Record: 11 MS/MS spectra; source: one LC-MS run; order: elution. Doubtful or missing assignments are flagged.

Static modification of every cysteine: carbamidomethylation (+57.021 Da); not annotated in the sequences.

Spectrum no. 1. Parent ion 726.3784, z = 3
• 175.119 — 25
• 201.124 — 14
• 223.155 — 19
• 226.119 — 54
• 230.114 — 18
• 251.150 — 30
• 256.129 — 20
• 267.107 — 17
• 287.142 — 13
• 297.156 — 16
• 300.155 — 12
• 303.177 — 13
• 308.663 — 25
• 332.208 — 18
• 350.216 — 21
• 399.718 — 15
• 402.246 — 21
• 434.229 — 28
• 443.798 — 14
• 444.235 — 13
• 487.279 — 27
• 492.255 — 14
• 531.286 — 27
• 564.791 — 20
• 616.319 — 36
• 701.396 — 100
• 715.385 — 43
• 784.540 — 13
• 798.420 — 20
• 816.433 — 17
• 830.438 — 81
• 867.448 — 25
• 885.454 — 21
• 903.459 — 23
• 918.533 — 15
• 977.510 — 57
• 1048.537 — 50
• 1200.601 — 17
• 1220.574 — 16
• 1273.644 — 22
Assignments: 175.119 = y1; 201.124 = internal-VT; 223.155 = a2; 226.119 = internal-PQ; 251.150 = b2; 267.107 = internal-HE; 297.156 = internal-PQA; 300.155 = internal-EGL; 303.177 = y3; 308.663 = b5^2; 332.208 = b3-H2O; 350.216 = b3; 399.718 = b7-H2O^2; 402.246 = y4; 487.279 = b4; 531.286 = y5; 564.791 = b10^2; 616.319 = b5; 701.396 = y7; 715.385 = b6; 798.420 = b7-H2O; 816.433 = b7; 830.438 = y8; 885.454 = b8-H2O; 903.459 = b8; 977.510 = y9; 1048.537 = y10; 1273.644 = y12
Sequence: HLVHEVTSPQAFEGLEVAGR selected as M+1 (almost certain)
Formula: C96H150N28O30
Bond coverage: 15 of 19

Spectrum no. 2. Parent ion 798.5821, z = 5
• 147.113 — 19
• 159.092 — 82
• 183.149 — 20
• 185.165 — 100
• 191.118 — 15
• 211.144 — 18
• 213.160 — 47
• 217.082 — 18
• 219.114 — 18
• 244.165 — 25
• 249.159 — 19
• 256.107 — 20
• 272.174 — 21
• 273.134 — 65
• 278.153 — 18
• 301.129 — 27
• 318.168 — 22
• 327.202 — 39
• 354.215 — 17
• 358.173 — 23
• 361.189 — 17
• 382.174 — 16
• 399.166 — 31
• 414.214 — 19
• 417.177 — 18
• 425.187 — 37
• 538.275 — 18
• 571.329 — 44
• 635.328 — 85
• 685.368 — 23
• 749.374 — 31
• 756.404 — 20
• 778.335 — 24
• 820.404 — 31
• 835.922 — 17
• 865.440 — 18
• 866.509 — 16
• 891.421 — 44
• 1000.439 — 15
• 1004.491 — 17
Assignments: 147.113 = y1; 159.092 = Imm-W; 183.149 = internal-PI-CO; 185.165 = a2; 211.144 = internal-PI; 213.160 = b2; 273.134 = internal-NW-CO; 278.153 = y2; 301.129 = internal-NW; 318.168 = y5^2; 327.202 = b3; 361.189 = y3-CH4SO; 414.214 = internal-NWL; 425.187 = y3; 538.275 = y4; 571.329 = y5-CH4SO; 635.328 = y5; 685.368 = y6-CH4SO; 749.374 = y6; 756.404 = y7-CH4SO; 820.404 = y7
Sequence: IVNWLDENQQATREEYEEHQKELEGVANPIM(ox)MK selected as M+1 (more likely than not) / IVNWLDENQQATREEYEEHQKELEGVANPIMM(ox)K selected as M+1 (less likely) / IVNWLDEN(deam)QQATREEYEEHQKELEGVANPIM(ox)MK (less likely)

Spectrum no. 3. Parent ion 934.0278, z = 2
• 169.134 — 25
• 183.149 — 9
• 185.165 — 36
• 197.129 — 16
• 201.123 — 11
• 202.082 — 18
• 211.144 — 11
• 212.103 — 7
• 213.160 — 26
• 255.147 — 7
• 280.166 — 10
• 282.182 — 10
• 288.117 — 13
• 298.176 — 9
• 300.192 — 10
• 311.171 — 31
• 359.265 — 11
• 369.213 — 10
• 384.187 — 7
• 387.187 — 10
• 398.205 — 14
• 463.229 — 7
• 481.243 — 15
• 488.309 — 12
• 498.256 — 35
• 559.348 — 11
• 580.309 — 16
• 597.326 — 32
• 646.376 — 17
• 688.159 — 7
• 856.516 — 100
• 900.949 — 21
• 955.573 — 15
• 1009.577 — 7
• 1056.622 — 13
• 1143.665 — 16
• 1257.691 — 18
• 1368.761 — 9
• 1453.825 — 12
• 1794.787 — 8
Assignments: 169.134 = internal-PV-CO; 183.149 = internal-PI-CO; 185.165 = a2; 197.129 = internal-PV; 201.123 = internal-IS; 202.082 = internal-SN; 211.144 = internal-PI; 212.103 = internal-NP; 213.160 = b2; 280.166 = internal-TVP-H2O; 282.182 = b3-H2O; 288.117 = internal-SAE; 298.176 = internal-TVP; 300.192 = b3; 311.171 = internal-NPV; 359.265 = y3; 369.213 = internal-PISA; 387.187 = internal-SAEV; 398.205 = internal-SNPV; 488.309 = y4; 498.256 = internal-PISAE; 559.348 = y5; 597.326 = internal-PISAEV; 646.376 = y6; 856.516 = y8; 955.573 = y9; 1056.622 = y10; 1143.665 = y11; 1257.691 = y12; 1453.825 = y14
Sequence: VISNPVNSTVPISAEVLK (almost certain)
Formula: C83H143N21O27
Bond coverage: 12 of 17

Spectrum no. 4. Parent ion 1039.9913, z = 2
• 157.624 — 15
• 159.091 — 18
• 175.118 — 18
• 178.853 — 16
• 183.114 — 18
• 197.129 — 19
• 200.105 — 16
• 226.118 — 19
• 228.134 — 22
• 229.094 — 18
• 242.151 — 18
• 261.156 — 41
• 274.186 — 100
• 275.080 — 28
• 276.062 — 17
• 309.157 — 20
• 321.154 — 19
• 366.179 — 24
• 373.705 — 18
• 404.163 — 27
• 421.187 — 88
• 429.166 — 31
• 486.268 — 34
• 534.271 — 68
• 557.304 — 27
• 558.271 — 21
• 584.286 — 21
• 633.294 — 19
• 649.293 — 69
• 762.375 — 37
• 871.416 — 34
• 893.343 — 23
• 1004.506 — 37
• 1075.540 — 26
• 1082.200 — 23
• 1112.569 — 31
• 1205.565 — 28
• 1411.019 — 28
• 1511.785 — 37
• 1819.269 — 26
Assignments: 228.134 = b3; 261.156 = y2; 404.163 = y3-NH3; 421.187 = y3; 534.271 = y4; 558.271 = b7-H2O; 649.293 = y5; 762.375 = y6; 1004.506 = y8; 1075.540 = y9
Sequence: GGLGSGFANNEAELLDLCNK (highly likely)
Formula: C87H139N25O32S
Bond coverage: 8 of 19

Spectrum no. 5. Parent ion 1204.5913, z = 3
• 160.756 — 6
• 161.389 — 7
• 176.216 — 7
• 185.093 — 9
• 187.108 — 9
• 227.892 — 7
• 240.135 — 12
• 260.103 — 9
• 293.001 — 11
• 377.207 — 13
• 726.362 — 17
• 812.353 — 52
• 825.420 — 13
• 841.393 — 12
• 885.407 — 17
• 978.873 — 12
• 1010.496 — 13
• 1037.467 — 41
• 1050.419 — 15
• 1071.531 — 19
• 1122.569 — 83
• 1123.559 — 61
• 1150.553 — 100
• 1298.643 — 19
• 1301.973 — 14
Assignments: 377.207 = y3; 726.362 = y6; 812.353 = b6; 825.420 = y7; 1037.467 = b9; 1150.553 = b10; 1298.643 = y12
Sequence: FYTERDPGAIPWKDTGAEYIVESTGVFTTTEK selected as M+3 (about even)

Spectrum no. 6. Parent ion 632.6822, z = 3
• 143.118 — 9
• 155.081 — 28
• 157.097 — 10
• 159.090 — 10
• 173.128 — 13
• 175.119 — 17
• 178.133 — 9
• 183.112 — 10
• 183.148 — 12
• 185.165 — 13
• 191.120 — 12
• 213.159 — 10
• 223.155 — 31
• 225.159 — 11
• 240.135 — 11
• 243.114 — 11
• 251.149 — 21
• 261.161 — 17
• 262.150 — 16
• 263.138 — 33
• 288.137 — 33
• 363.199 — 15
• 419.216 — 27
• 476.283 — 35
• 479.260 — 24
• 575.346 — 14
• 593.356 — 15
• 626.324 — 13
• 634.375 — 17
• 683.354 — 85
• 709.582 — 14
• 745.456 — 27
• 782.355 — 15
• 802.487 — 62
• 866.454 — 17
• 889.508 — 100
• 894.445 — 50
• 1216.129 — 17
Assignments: 155.081 = internal-GP; 157.097 = internal-GV; 175.119 = y1; 185.165 = internal-VL-CO; 213.159 = internal-VL; 223.155 = a2; 240.135 = b4^2; 251.149 = b2; 262.150 = y2; 363.199 = y3; 419.216 = b8^2; 476.283 = y4; 479.260 = b4; 575.346 = y5; 626.324 = b5; 683.354 = b6; 745.456 = y7; 802.487 = y8; 866.454 = a9; 889.508 = y9; 894.445 = b9
Sequence: HILDFGPGGISGLGVLTSR (almost certain)
Formula: C85H138N24O25
Bond coverage: 14 of 18

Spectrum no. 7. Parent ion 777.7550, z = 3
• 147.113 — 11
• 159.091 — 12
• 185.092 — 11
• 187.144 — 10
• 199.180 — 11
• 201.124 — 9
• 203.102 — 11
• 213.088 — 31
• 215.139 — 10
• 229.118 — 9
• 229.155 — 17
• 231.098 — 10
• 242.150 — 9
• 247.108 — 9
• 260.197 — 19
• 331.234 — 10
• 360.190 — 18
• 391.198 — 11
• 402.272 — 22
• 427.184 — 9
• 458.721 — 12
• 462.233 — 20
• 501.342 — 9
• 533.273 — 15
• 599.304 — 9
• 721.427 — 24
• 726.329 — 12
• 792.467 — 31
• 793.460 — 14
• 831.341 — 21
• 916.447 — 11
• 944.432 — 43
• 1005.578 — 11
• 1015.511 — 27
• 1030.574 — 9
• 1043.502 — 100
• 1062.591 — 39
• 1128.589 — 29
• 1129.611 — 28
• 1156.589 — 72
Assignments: 147.113 = y1; 201.124 = internal-DL-CO; 203.102 = a2; 213.088 = b2-H2O; 229.118 = internal-DL; 231.098 = b2; 242.150 = internal-VAA; 260.197 = y2; 331.234 = y3; 391.198 = internal-VAGY; 402.272 = y4; 501.342 = y5; 721.427 = y7; 792.467 = y8; 831.341 = b7; 944.432 = b8; 1005.578 = y11; 1015.511 = a9; 1043.502 = b9; 1062.591 = y12; 1128.589 = a10; 1156.589 = b10
Sequence: TEAEERDLVIIGGGVAGYVAAIK (almost certain)
Formula: C103H171N27O34
Bond coverage: 14 of 22

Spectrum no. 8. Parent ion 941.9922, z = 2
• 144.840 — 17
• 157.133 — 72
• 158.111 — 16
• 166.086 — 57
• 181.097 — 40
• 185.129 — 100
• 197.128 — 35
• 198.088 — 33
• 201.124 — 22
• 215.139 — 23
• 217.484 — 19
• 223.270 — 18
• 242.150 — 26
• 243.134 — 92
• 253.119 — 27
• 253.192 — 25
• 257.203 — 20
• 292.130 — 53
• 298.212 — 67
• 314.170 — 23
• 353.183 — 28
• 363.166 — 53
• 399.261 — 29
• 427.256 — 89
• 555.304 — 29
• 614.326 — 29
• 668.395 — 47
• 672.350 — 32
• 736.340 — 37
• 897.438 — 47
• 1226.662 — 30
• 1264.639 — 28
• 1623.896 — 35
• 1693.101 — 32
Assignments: 157.133 = a2; 166.086 = y1; 185.129 = b2; 215.139 = internal-LE-CO; 242.150 = internal-LQ; 243.134 = internal-LE; 253.119 = y2; 292.130 = internal-YQ; 298.212 = b3; 363.166 = y3-H2O; 399.261 = a4; 427.256 = b4; 668.395 = b6; 1226.662 = b11
Sequence: ALLELQVSKEDLYQSF (highly likely)
Formula: C86H135N19O28
Bond coverage: 7 of 15

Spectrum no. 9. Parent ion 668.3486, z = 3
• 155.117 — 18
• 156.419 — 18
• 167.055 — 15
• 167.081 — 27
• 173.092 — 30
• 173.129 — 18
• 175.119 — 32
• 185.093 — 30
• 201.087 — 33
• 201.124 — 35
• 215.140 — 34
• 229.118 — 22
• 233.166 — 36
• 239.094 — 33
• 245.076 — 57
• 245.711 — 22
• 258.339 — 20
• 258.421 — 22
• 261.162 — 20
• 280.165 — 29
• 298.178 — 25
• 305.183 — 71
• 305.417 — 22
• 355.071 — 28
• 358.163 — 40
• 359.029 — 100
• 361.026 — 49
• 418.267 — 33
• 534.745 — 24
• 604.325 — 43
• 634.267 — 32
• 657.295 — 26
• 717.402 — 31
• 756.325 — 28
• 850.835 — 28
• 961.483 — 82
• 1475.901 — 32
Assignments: 173.092 = a2; 201.087 = b2; 201.124 = y4-NH3^2; 280.165 = internal-PSI-H2O; 298.178 = internal-PSI; 305.183 = y3; 358.163 = internal-IDE; 418.267 = y4; 604.325 = y6; 961.483 = y9
Sequence: AENAPSIVFIDEIDAIGTK (highly likely)
Formula: C89H143N21O31
Bond coverage: 5 of 18

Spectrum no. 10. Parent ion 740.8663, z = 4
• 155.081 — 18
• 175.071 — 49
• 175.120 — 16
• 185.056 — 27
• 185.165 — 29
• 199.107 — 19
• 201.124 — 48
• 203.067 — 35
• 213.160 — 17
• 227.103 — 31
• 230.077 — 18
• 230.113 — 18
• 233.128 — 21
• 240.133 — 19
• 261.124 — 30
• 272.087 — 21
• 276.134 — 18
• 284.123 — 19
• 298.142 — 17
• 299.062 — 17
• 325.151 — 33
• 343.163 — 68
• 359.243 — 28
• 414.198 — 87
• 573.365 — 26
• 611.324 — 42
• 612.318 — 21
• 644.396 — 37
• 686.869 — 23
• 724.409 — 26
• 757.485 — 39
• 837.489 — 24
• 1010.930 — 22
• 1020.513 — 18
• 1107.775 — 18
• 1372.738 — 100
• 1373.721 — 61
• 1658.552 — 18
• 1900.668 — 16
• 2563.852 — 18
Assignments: 175.071 = a2; 175.120 = y1; 185.056 = b2-H2O; 203.067 = b2; 272.087 = b3-H2O; 284.123 = internal-PEG; 298.142 = internal-PAE; 359.243 = y3; 611.324 = y5; 686.869 = y11^2; 724.409 = y6; 837.489 = y7; 1372.738 = y11
Sequence: DSSDPEGPAESLFQKPYFQLLHDALR (highly likely)
Formula: C133H198N34O43
Bond coverage: 7 of 25

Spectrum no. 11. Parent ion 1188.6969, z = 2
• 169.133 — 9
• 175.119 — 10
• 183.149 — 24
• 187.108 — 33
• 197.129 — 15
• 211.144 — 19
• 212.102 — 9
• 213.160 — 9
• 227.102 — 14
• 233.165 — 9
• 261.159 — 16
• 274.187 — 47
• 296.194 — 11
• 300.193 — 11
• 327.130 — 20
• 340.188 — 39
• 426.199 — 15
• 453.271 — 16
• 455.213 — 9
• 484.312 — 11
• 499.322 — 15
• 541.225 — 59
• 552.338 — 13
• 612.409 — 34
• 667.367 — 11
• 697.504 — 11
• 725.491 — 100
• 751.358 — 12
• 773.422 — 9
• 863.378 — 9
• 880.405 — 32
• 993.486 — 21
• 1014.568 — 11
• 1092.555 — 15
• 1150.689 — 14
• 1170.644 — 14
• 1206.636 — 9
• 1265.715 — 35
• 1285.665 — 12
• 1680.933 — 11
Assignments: 187.108 = y2; 300.193 = y3; 327.130 = internal-PND; 340.188 = internal-PIE; 426.199 = internal-PNDV; 453.271 = internal-PIEL; 455.213 = internal-DPIE; 499.322 = b5; 541.225 = internal-PNDVD; 552.338 = internal-PIELV; 612.409 = b6; 725.491 = b7; 1150.689 = b11; 1265.715 = b12
Sequence: KASLVLIPNDVDPIELVIFLPA (highly likely)
Formula: C113H186N24O31
Bond coverage: 7 of 21

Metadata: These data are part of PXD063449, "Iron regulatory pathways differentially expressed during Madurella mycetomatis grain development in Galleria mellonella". Origin (species): Madurella mycetomatis. Experimental condition: strain: MM55; material: mycelia; treatment: iron limitation; time: 7 days; medium: iron-deplete yeast nitrogen base with glucose and glutamine, pH 6.5; extract: SDS lysate, FASP tryptic digest. Proteins were digested with trypsin. Data were collected with HCD fragmentation on Q Exactive.